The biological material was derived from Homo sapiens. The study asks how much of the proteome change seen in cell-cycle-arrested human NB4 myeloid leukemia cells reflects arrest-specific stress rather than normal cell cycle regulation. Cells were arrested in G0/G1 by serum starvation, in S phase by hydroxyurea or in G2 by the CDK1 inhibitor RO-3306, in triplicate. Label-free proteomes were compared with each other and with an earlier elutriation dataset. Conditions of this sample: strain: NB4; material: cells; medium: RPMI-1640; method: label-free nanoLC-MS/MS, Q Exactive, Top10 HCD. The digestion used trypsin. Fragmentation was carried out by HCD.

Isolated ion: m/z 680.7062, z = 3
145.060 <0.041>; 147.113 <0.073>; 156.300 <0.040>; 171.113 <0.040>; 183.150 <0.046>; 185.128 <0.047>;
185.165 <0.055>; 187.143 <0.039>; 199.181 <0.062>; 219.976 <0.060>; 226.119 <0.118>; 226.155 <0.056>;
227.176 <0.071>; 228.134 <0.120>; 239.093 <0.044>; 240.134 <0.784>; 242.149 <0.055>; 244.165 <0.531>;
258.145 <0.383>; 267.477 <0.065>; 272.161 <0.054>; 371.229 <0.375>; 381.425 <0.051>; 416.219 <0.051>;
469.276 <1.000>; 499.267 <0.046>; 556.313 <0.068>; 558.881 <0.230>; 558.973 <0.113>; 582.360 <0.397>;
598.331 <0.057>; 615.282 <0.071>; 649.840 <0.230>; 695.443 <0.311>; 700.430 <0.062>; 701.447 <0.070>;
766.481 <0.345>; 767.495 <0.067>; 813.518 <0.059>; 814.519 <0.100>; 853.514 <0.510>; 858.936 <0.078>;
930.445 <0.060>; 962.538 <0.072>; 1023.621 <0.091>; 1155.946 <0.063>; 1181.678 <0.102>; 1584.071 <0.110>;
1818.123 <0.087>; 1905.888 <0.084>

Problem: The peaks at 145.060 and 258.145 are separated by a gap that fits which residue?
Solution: The gap is 113.085, which matches leucine or isoleucine (L/I), residue mass 113.084.

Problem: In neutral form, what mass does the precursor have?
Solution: Applying (m/z − 1.00728) × 3 yields 2039.097 Da.

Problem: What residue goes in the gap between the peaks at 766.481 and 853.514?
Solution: With a residue mass of 87.032, serine (S) matches the gap of 87.033.

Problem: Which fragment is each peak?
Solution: 145.060 b1; 147.113 y1; 171.113 int. GL; 185.128 int. AL; 199.181 int. IL-CO; 226.119 int. PQ; 226.155 y2-H2O; 227.176 int. IL; 240.134 b2-H2O; 242.149 int. LQ; 244.165 y2; 258.145 b2; 272.161 int. TGL; 371.229 b3; 469.276 y4; 556.313 b5; 582.360 y5; 695.443 y6; 766.481 y7; 853.514 y8; 1023.621 y10; 1181.678 y12

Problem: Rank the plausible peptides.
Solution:
1. (carb)-TILQGSSEGTGLSALLPQPK [0.99]

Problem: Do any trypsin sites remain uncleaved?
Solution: Missed cleavages: none.

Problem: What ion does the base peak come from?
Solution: What appears at m/z 469.276 is y4, namely the last 4 residues (PQPK), charge 1+.

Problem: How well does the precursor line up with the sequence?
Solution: With a calculated m/z of 680.7039, the error comes to +3.4 ppm.

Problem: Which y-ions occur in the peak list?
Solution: y1, y2, y4, y5, y6, y7, y8, y10 and y12.